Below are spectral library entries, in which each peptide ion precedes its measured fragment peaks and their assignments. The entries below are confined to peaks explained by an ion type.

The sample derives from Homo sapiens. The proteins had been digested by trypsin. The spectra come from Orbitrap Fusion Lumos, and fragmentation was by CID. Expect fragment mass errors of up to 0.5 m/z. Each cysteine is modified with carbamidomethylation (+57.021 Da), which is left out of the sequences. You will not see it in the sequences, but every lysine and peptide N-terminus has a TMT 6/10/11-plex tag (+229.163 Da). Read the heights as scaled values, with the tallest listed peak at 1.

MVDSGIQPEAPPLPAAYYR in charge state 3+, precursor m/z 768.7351
338.21; 0.02 y2
501.26; 0.03 y3
524.39; 0.75 y9++
559.95; 0.08 y10++
575.40; 0.02 b3
585.05; 0.02 b9-H2O++
593.92; 0.12 b9++
620.48; 0.03 b10-H2O++
629.41; 0.43 b10++
672.99; 0.93 y12++
677.93; 0.04 b11++
719.46; 0.13 b5
728.00; 0.03 y13-H2O++
737.01; 0.20 y13++
740.45; 0.12 y6
741.49; 0.03 y6 isotope
832.51; 0.15 b6
950.58; 0.08 y8
960.61; 1.00 b7
961.60; 0.05 b7 isotope
984.15; 0.03 b17++
1047.70; 0.83 y9
1048.70; 0.07 y9 isotope
1118.70; 0.05 y10
1186.66; 0.04 b9
1257.73; 0.33 b10
1258.71; 0.03 b10 isotope
1344.75; 0.13 y12
1564.90; 0.02 b13
Confidence in the match: almost certain, 99%